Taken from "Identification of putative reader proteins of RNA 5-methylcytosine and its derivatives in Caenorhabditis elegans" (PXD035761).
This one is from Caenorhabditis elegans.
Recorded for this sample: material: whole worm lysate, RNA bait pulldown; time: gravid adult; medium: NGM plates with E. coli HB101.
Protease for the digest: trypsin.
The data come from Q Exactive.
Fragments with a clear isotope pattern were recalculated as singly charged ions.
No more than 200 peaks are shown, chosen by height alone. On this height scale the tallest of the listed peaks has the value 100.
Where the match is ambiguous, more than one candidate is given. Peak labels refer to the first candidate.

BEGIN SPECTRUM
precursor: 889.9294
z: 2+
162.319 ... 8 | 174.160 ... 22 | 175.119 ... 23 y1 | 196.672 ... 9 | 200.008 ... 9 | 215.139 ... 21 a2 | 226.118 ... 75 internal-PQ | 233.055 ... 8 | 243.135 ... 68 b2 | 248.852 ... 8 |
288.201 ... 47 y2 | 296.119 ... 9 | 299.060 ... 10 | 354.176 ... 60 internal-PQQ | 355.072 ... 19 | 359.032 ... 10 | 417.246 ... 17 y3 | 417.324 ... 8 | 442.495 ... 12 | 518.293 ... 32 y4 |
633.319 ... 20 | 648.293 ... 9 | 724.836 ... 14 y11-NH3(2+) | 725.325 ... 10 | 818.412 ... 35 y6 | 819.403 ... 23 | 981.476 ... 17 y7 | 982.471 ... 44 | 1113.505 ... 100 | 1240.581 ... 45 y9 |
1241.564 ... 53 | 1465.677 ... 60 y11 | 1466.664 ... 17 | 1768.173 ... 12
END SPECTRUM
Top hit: LEAPQQMYWNTELR - 99%
Modifications: none
Formula: C79H119N21O24S
Error: -0.8 ppm
Share of listed intensity explained: 55%
Precursor neutral mass: 1777.844 Da